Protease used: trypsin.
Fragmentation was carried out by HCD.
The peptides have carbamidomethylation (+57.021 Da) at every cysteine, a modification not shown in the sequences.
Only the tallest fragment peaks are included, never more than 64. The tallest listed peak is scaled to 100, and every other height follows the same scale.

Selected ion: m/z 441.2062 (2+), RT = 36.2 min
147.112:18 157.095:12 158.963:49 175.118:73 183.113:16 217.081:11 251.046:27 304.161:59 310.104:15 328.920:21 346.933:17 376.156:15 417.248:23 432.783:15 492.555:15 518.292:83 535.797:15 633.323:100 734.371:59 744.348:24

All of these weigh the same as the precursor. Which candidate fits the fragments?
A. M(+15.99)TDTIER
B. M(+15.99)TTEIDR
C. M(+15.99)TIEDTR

Choose A, M(+15.99)TDTIER. The number of matched b and y ions is 6 for A, 3 for B and 3 for C.

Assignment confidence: 99%
Identified fragments:
633.323,y5
518.292,y4
175.118,y1
734.371,y6
304.161,y2
417.248,y3
217.081,internal-TD